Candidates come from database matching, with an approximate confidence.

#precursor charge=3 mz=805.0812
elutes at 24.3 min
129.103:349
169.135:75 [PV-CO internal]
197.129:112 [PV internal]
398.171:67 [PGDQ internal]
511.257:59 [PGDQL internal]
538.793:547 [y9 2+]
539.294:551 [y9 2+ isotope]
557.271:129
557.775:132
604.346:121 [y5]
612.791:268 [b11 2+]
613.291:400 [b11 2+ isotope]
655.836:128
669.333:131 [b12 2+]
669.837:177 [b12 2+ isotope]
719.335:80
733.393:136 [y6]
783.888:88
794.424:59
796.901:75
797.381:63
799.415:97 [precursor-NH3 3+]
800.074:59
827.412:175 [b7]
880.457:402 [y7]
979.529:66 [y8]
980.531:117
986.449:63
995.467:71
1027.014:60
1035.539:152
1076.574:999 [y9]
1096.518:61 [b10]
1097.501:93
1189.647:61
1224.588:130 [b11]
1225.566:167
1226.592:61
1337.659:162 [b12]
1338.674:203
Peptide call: SEKPHFTPGDQLPVFETEKAR (confidence 90%)
Mods: none | Calculated monoisotopic mass: 2412.2074 Da | Precursor mass error: +6.0 ppm | Share of listed intensity explained: 68% | Bonds covered: 8 of 20 | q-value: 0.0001 | Order not shown by the fragments: S1-T7, P8-D10, T17-R21

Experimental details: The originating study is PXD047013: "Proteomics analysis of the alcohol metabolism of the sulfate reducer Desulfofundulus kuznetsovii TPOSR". organism=Desulfofundulus sp. TPOSR. The sample: strain: TPOSR (DSM 110707); genome: GCF_011393055.1; material: cells; treatment: lactate (20 mM) as electron donor; time: mid-exponential phase. Peptides were produced with trypsin as the protease. Mass spectrometer Orbitrap Exploris 480, fragmentation HCD.